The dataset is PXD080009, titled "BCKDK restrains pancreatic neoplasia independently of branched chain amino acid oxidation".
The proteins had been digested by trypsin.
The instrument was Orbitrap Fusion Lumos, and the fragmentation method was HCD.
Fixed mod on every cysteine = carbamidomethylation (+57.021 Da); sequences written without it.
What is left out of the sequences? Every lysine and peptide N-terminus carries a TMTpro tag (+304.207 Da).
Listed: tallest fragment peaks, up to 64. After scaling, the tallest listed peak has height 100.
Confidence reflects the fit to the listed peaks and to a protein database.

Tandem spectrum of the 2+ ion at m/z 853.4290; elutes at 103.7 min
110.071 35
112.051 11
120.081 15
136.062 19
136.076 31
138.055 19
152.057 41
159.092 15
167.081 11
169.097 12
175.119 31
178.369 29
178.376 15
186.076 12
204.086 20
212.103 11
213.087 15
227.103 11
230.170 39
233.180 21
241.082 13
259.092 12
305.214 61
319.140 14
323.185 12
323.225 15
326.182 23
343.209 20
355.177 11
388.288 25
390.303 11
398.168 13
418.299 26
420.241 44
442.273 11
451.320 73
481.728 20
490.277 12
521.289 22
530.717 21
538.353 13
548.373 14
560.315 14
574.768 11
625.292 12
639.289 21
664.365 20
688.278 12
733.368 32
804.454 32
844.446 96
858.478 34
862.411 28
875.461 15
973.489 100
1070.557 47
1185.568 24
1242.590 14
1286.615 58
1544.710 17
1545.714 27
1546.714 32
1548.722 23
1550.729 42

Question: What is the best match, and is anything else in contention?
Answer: DTPDEPWAFPAR, secure, 99%

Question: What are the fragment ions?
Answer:
| m/z | ion |
|---|---|
| 120.081 | Imm-F |
| 159.092 | Imm-W |
| 175.119 | y1 |
| 305.214 | intact tag |
| 326.182 | y3-NH3 |
| 343.209 | y3 |
| 355.177 | int. PWA |
| 420.241 | b1 |
| 490.277 | y4 |
| 521.289 | b2 |
| 733.368 | b4 |
| 844.446 | y7 |
| 862.411 | b5 |
| 973.489 | y8 |
| 1185.568 | y10 |
| 1286.615 | y11 |

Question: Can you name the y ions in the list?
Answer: y1, y3, y4, y7, y8, y10 and y11.

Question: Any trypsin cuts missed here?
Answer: There are none.

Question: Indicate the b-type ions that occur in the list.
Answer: b1, b2, b4 and b5.

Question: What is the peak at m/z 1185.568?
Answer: m/z 1185.568 is assigned as y10, that is, the last 10 residues (PDEPWAFPAR), charge 1+.